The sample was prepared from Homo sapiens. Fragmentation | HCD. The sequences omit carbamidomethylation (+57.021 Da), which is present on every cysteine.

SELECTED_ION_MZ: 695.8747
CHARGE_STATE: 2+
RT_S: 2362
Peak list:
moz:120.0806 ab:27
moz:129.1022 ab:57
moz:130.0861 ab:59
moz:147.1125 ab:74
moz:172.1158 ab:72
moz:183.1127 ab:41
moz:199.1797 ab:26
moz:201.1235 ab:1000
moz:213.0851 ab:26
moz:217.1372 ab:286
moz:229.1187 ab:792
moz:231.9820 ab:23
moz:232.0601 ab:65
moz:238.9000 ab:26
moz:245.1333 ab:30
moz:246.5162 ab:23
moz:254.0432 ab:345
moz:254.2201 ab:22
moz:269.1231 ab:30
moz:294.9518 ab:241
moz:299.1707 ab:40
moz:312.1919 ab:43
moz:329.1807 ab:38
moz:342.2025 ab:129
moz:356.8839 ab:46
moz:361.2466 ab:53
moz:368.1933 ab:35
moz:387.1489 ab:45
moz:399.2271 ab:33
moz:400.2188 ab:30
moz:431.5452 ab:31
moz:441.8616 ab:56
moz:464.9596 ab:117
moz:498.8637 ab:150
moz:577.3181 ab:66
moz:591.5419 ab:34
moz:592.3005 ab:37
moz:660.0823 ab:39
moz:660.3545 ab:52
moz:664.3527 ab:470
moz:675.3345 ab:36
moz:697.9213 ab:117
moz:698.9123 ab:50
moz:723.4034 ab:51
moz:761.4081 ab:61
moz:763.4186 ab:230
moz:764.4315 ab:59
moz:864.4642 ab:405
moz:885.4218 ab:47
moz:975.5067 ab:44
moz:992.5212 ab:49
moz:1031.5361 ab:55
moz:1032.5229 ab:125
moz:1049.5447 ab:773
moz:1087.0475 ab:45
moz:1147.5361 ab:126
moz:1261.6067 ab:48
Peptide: DLIGQTVSSETIK (confidence 99%)
Modifications: none
Molecular formula: C59H103N15O23
Precursor error: -0.2 ppm
Intensity explained: 63%
Backbone bonds with an ion: 9 of 12
Neutral mass: 1389.735 Da
Interpreted peaks: 129.10 = y1-H2O; 130.09 = y1-NH3; 147.11 = y1; 201.12 = a2; 229.12 = b2; 299.17 = IGQ internal; 329.18 = QTV internal; 342.20 = b3; 361.25 = y3; 399.23 = b4; 400.22 = IGQT internal; 577.32 = y5; 664.35 = y6; 763.42 = y7; 864.46 = y8; 975.51 = y9-NH3; 992.52 = y9; 1031.54 = y10-H2O; 1032.52 = y10-NH3; 1049.54 = y10